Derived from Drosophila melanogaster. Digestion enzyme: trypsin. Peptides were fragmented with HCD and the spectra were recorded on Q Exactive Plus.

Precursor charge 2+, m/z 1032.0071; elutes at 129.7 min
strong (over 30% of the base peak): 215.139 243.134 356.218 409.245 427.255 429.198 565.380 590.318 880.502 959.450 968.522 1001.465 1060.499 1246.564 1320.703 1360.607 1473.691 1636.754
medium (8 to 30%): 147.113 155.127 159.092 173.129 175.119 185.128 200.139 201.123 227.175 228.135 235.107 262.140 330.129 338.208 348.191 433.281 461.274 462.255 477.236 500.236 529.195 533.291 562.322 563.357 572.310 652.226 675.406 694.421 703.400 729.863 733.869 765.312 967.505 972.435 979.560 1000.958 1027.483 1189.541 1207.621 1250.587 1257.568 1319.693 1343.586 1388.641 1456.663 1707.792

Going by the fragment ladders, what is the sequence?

With a charge of 2+, the precursor at m/z 1032.0071 amounts to 2062.000 Da as a neutral molecule.

From a start of water plus a proton (19.018), the y ions read from the C-terminal end:
y1 147.113: +128.095 = K
y2 262.140: +115.027 = D
y4 462.255: +200.115 = tentatively L/I + S, or T + V, order unknown
y5 533.291: +71.036 = A
y 959.450: +426.159 = residues left unassigned
y 1060.499: +101.049 = T
y 1189.541: +129.042 = E
y 1246.564: +57.023 = G
y 1360.607: +114.043 = N
y 1473.691: +113.084 = L/I
y 1636.754: +163.063 = Y
y 1707.792: +71.038 = A
MH+ exceeds the last y ion by 355.21, corresponding to residues left unassigned

The b ions, taken from the N-terminus, build up from a proton (1.007):
b2 243.134: +242.127 = tentatively E + L/I, or K + N, order unknown
b3 356.218: +113.084 = L/I
b4 427.255: +71.037 = A
b5 590.318: +163.063 = Y
b6 703.400: +113.082 = L/I

Partial sequence: [242.127 Da]LAYLNGET[426.159 Da]A[200.115 Da]DK. Each L may be isoleucine.

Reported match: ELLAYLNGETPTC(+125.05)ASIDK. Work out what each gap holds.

242.127 = EL (calculated 242.127)
426.159 = PTC(+125.05) (calculated 426.157)
200.115 = SI (calculated 200.116)
The whole peptide comes to 2061.993 Da, against 2062.000 measured.

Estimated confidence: 99%
Interpreted peaks: 147.113 y1, 262.140 y2, 462.255 y4, 533.291 y5, 959.450 y8, 1060.499 y9, 1189.541 y10, 1246.564 y11, 1360.607 y12, 1473.691 y13, 1636.754 y14, 1707.792 y15, 243.134 b2, 356.218 b3, 427.255 b4, 590.318 b5, 703.400 b6, 1343.586 y12-NH3, 1456.663 y13-NH3, 338.208 b3-H2O, 409.245 b4-H2O, 572.310 b5-H2O, 215.139 a2, 562.322 a5, 675.406 a6, 173.129 int. SI-CO, 185.128 int. LA, 200.139 int. LN-CO, 201.123 int. SI, 227.175 int. LL, 228.135 int. LN, 235.107 int. AY, 348.191 int. LAY, 429.198 int. ETPT, 461.274 int. LLAY